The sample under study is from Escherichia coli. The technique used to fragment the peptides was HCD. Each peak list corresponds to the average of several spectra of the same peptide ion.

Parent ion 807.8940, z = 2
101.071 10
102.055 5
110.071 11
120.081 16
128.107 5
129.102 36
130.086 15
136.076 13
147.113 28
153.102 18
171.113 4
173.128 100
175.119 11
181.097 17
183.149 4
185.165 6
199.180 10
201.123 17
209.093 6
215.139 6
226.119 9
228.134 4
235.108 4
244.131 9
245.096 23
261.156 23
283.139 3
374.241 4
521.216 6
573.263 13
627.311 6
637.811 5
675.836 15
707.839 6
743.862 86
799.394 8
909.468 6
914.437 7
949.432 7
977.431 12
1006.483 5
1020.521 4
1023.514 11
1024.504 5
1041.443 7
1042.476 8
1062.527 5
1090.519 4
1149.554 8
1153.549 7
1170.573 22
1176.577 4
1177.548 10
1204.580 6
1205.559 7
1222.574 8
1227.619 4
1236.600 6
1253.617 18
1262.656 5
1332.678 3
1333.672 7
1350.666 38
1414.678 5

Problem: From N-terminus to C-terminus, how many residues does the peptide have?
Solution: It has 14 residues.

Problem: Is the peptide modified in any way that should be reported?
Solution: Yes. Modification(s): oxidation on M4 and a sodium ion in place of a proton on E7.

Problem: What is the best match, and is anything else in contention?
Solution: TVPM[+15.9949]FNEALAELNK, carrying a sodium ion in place of a proton (+21.982 Da) at an undetermined site
P(correct): 0.95

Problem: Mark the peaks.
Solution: 147.113 -> y1, 261.156 -> y2, 374.241 -> y3, 909.468 -> y8, 1023.514 -> y9, 1170.573 -> y10, 1414.678 -> y12, 707.839 -> y12^2+, 201.123 -> b2, 129.102 -> y1-H2O, 130.086 -> y1-NH3, 244.131 -> y2-NH3, 1006.483 -> y9-NH3, 1153.549 -> y10-NH3, 1253.617 -> y11-CH4SO, 1350.666 -> y12-CH4SO, 675.836 -> y12-CH4SO^2+, 1177.548 -> b11-CH4SO, 173.128 -> a2, 799.394 -> precursor-NH3^2+, 102.055 -> immonium E, 120.081 -> immonium F, 1024.504 -> y9 iso1

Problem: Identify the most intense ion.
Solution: Peak m/z 173.128 -> a2: the first 2 residues (TV), charge 1+, minus CO.

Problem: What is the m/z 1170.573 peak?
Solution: m/z 1170.573 is due to y10, that is, the last 10 residues (FNEALAELNK), charge 1+.